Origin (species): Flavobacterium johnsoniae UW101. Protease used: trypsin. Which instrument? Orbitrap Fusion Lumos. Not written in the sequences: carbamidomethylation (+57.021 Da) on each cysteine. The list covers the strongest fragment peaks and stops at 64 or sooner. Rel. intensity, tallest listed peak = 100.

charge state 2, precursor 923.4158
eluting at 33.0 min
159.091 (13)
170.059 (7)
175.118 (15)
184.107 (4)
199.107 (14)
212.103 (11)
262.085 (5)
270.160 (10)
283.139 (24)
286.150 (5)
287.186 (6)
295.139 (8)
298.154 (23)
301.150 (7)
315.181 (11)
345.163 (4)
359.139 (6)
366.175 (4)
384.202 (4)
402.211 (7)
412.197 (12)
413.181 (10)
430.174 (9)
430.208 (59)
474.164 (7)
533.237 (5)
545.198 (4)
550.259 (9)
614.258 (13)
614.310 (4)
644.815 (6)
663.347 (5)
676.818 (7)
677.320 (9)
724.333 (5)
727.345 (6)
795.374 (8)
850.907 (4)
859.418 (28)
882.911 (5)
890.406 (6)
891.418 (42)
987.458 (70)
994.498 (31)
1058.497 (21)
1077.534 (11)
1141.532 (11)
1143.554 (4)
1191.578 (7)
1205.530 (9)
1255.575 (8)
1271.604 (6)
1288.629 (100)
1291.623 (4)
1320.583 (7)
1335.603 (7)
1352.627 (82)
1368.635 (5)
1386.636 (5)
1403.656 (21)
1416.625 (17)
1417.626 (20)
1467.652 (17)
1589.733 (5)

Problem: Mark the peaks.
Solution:
175.118,y1 +R
614.258,y4 +YM(+15.99)E
727.345,y5 +I
890.406,y6 +Y
987.458,y7 +P
1058.497,y8 +A
1205.530,y9 +M(+15.99)
1416.625,y11 +PN
315.181,b2 +KW
430.208,b3 +D
286.150,y2-H2O
550.259,y4-CH4SO
663.347,y5-CH4SO
994.498,y8-CH4SO
1141.532,y9-CH4SO
1255.575,y10-CH4SO
1352.627,y11-CH4SO
1467.652,y12-CH4SO
298.154,b2-NH3
412.197,b3-H2O
413.181,b3-NH3
795.374,b7-CH4SO
287.186,a2
402.211,a3
891.418,precursor-CH4SO++
359.139,PNM(+15.99) internal
430.174,PNM(+15.99)A internal
474.164,DPNM(+15.99) internal
159.091,imm(W)
1417.626,y11 isotope

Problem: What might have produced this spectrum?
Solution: KWDPNM(+15.99)APYIYM(+15.99)ER - secure

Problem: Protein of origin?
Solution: Small ribosomal subunit protein uS2 (rpsB, A5FJG9), residues 23 to 36.

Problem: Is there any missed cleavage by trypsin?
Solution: 1, on the C-terminal side of K1.

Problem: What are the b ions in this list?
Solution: b2 and b3.

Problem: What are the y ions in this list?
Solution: y1, y4, y5, y6, y7, y8, y9 and y11.